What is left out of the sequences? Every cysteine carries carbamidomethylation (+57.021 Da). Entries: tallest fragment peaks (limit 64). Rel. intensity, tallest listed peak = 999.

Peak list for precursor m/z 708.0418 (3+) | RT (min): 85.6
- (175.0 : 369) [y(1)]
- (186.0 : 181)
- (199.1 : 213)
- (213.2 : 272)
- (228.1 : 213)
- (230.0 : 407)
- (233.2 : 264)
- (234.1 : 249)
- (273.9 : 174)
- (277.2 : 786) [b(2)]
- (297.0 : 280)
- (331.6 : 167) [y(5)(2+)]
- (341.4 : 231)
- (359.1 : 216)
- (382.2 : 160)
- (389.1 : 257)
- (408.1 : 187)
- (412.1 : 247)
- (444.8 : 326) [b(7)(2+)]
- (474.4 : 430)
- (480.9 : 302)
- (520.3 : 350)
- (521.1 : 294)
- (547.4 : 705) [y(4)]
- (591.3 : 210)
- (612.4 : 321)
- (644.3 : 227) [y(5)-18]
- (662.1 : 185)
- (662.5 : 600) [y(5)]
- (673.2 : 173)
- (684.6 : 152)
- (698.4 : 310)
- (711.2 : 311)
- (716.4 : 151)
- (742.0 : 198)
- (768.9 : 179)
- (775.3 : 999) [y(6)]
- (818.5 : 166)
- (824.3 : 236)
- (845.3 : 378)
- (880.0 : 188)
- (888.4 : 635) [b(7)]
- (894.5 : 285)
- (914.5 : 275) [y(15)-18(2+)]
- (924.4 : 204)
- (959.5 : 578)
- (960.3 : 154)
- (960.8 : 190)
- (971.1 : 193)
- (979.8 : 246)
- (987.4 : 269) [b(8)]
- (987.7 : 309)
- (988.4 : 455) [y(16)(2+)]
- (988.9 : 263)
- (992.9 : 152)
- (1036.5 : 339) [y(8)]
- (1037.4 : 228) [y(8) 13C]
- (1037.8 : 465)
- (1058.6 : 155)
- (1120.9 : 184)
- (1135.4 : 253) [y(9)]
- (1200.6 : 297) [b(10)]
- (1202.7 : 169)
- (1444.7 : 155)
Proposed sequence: FEVLRENVVNFIDCLVR, probability 99%
Modified residues: only the fixed ones
Molecular formula: C95H152N26O27S
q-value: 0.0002
From protein: Origin recognition complex subunit 3 (ORC3, Q9UBD5)
Protein positions: 548-564

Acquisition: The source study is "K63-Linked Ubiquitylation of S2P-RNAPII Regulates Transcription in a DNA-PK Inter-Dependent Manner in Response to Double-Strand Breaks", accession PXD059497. The sample comes from Homo sapiens. Cleaved with trypsin. The measurements used Orbitrap Fusion Lumos as the mass spectrometer and HCD for fragmentation. Fragments were measured at unit resolution, so match them within 0.5 m/z.